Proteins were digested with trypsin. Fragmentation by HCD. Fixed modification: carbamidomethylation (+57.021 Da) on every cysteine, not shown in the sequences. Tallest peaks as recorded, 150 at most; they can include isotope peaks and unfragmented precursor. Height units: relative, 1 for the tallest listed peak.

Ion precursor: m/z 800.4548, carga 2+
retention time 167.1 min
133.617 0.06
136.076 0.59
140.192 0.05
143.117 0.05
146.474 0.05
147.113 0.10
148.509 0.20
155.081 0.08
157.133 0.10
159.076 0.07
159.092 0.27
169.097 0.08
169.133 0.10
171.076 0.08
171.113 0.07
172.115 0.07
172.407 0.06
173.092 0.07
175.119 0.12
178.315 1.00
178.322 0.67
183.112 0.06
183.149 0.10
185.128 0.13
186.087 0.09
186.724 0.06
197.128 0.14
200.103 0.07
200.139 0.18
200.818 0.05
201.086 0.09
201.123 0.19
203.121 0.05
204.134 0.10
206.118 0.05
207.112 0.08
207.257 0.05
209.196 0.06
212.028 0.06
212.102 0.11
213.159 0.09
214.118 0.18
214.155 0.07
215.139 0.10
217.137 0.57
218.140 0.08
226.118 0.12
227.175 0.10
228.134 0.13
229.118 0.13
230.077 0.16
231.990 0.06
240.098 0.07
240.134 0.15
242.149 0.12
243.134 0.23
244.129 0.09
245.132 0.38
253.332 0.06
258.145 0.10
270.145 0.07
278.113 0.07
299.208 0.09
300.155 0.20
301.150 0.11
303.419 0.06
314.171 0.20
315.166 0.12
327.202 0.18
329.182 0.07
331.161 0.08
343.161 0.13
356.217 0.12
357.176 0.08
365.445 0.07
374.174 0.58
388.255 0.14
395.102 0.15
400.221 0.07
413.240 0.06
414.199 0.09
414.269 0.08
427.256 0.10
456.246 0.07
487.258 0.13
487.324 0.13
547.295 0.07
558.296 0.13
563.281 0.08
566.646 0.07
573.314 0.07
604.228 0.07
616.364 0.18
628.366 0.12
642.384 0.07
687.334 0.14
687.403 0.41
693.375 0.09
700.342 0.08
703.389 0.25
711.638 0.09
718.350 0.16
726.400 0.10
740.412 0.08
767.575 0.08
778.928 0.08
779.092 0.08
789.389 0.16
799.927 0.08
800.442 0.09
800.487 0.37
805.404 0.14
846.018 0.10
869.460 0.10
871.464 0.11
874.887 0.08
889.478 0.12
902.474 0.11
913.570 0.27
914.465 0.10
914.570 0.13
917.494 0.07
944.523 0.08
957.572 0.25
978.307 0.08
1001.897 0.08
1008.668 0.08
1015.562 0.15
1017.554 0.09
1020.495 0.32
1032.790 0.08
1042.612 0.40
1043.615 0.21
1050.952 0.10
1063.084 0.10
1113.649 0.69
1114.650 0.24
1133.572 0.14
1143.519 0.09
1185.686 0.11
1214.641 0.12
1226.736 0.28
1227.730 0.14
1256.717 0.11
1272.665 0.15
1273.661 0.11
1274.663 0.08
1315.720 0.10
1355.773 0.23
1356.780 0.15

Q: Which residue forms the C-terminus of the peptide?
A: Lysine [K].

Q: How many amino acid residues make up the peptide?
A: 14 amino acid residues.

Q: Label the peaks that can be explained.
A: 147.113: y1, 388.255: y3, 487.324: y4, 616.364: y5, 687.403: y6, 913.570: y8, 1042.612: y9, 1113.649: y10, 1226.736: y11, 1355.773: y12, 245.132: b2, 374.174: b3, 487.258: b4, 558.296: b5, 687.334: b6, 258.145: y2-NH3, 217.137: a2, 300.155: int. AEV, 314.171: int. ELA, 356.217: int. LEL, 413.240: int. LAEV, 427.256: int. LELA, 218.140: a2 isotope, 914.570: y8 isotope, 1043.615: y9 isotope, 1114.650: y10 isotope, 1227.730: y11 isotope, 1356.780: y12 isotope

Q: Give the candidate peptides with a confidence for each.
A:
1. MLELAELLAEVLQK [99%]

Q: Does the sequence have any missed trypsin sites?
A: The peptide contains none.

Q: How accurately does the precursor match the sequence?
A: Calculated m/z 800.4549 implies an error of -0.2 ppm.

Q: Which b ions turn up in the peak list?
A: b2, b3, b4, b5 and b6.

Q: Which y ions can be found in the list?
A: y1, y3, y4, y5, y6, y8, y9, y10, y11 and y12.